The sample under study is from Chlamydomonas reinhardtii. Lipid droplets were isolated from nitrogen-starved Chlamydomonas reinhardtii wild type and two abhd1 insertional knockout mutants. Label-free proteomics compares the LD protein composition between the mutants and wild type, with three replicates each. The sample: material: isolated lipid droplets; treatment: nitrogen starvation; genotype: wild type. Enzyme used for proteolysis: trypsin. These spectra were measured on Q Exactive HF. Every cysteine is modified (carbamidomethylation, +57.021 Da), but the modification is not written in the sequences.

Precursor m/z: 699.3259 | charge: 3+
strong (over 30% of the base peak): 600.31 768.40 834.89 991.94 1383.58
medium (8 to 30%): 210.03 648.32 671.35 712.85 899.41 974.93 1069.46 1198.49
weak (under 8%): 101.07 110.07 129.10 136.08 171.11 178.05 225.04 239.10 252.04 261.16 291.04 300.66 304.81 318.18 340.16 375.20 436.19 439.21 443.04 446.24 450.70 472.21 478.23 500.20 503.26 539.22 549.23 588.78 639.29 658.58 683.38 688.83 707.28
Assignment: IGQEDEEGGREGAPAPGAGGGGK
Confidence: very strong
Next best: none
PTMs: none | Calculated monoisotopic mass: 2094.9566 Da | Mass error: -0.4 ppm | Backbone bonds with an ion: 14 of 22 | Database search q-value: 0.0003 | Source protein: Pre-mRNA-splicing factor 18 (CHLRE_13g567750v5, A0A2K3CZE8) | Protein's organism: Chlamydomonas reinhardtii | Neutral mass: 2094.956 Da
Peak assignments: 261.16 [y(3) +GGK], 318.18 [y(4) +G], 375.20 [y(5) +G], 446.24 [y(6) +A], 503.26 [y(7) +G], 600.31 [y(8) +P], 300.66 [y(8)++], 671.35 [y(9) +A], 768.40 [y(10) +P], 648.32 [y(16)++], 712.85 [y(17)++ +E], 834.89 [y(19)++ +DE], 899.41 [y(20)++ +E], 991.94 [y(22)++ +GQ], 171.11 [b(2) +IG], 129.10 [y(1)-H2O], 340.16 [int PGAGG], 101.07 [imm Q]